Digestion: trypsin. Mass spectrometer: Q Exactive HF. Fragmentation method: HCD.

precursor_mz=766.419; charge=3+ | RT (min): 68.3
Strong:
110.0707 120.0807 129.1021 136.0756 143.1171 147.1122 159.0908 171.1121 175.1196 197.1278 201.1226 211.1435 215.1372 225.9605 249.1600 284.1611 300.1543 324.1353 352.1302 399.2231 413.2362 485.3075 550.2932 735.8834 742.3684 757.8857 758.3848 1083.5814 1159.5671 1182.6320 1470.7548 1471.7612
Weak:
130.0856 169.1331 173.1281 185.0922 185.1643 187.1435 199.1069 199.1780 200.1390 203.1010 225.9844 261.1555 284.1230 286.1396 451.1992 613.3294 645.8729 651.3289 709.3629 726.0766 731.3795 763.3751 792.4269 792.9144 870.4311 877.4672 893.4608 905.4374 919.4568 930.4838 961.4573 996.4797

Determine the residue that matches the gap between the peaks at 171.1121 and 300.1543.
The match is glutamate (E): gap 129.0422, residue mass 129.0426.

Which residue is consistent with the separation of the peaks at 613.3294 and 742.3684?
The gap is 129.0390, which matches glutamate (E), residue mass 129.0426.

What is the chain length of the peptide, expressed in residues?
21 residues long.

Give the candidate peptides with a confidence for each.
LGEIVTTIPTIGFNVETVEHK (near certain)

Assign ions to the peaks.
imm F (120.0807) | y20-H2O++ (1083.5814) | y13++ (735.8834) | y13 13C (1471.7612) | b3 (300.1543) | y13 (1470.7548) | y1-H2O (129.1021) | y10 (1159.5671) | y1 (147.1122) | imm H (110.0707) | b2 (171.1121) | a2 (143.1171) | b4 (413.2362) | y6 (742.3684) | int. GEIV (399.2231) | y5 (613.3294) | y1-NH3 (130.0856) | y14++ (792.4269) | y16++ (893.4608)

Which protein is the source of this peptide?
ADP-ribosylation factor 1-like (arf1, A0A8D3B9H7), residues 171 to 191; number of other genes with the same peptide: 2.

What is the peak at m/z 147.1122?
Peak at m/z 147.1122, assigned y1: the last residue (K), charge 1+.

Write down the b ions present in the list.
b2, b3 and b4.